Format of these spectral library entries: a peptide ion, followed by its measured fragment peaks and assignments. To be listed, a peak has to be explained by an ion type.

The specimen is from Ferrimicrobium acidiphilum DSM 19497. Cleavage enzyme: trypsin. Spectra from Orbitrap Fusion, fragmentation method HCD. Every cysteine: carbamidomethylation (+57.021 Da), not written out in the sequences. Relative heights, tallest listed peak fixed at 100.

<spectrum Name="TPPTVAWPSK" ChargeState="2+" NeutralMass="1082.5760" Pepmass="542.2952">
<mz>129.1021 147.1120 171.1115 181.0966 185.0903 199.1066 278.1507 296.1624 298.1763 331.1964 369.2111 443.2438 482.7637 491.7711 517.2723 533.2864 555.2908 588.3152 687.3788 753.3891 788.4311 885.4829 982.5465</mz>
<I>2.0 1.7 38.3 1.8 1.8 24.4 1.8 1.9 2.4 16.1 2.2 27.2 2.6 67.4 4.6 9.3 7.5 5.5 7.6 3.9 10.1 100.0 2.3</I>
<ion>"y1-H2O" "y1" "a2" "b2-H2O" "internal-PS" "b2" "b3-H2O" "b3" "internal-PTV" "y3" "internal-PTVA" "y8++" "y9-H2O++" "y9++" "y4" "parent-H2O++" "internal-PTVAW" "y5" "y6" "b7" "y7" "y8" "y9"</ion>
</spectrum>
Estimated probability: 0.99

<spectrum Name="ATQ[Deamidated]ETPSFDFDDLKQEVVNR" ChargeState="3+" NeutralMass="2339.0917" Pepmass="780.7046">
<mz>173.0912 175.1186 213.0861 231.0966 259.0927 284.1232 289.1602 302.1344 342.1292 360.1394 388.2328 431.1780 447.1871 487.2990 514.2161 532.2229 550.8157 616.3457 681.8573 709.2857 739.3672 744.4000 774.7026 775.0361 812.9017 856.4212 872.4911 895.9432 896.4376 904.9444 905.4456 946.9616 955.4673 985.5714 1010.9770 1011.4871 1019.9893 1075.5005 1084.5088 1100.6156 1215.6218 1362.7024 1363.7048</mz>
<I>4.5 1.4 1.2 3.1 1.8 5.9 1.4 2.2 4.2 6.0 1.2 2.3 3.1 1.3 3.5 4.7 1.5 2.4 3.8 1.5 3.8 5.0 4.1 8.2 4.2 6.5 3.8 3.1 4.3 77.4 100.0 2.5 23.1 3.9 4.7 6.8 13.9 5.4 9.9 3.9 2.9 2.6 3.1</I>
<ion>"b2" "y1" "internal-TQ[Deamidated]-H2O" "internal-TQ[Deamidated]" "internal-Q[Deamidated]E" "b3-H2O" "y2" "b3" "internal-TQ[Deamidated]E-H2O" "internal-TQ[Deamidated]E" "y3" "b4" "internal-PSFD" "y4" "b5-H2O" "b5" "y9++" "y5" "y11++" "internal-PSFDFD" "y12++" "y6" "parent-H2O+++" "parent-NH3+++" "y13++" "y14++" "y7" "y15-H2O++" "y15-NH3++" "y15++" "y15++ iso1" "y16-NH3++" "y16++" "y8" "y17-H2O++" "y17-NH3++" "y17++" "y18-H2O++" "y18++" "y9" "y10" "y11" "y11 iso1"</ion>
</spectrum>
Estimated probability: 0.99

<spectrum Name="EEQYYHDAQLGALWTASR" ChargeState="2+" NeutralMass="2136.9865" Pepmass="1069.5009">
<mz>434.2327 733.3994 850.3400 861.4622 940.4533 965.3663 974.5355 1060.4935 1060.9969 1084.5804 1102.5953 1173.6407 1277.5502 1288.6648 1425.7257 1588.7798 1751.8367</mz>
<I>11.0 13.3 10.9 32.9 15.4 12.0 12.6 66.8 100.0 18.3 18.1 28.5 16.6 30.9 43.9 14.0 12.3</I>
<ion>"y4" "y6" "b6" "y8" "y16++" "b7" "y9" "parent-H2O++" "parent-NH3++" "y10-H2O" "y10" "y11" "b10" "y12" "y13" "y14" "y15"</ion>
</spectrum>
Estimated probability: 0.99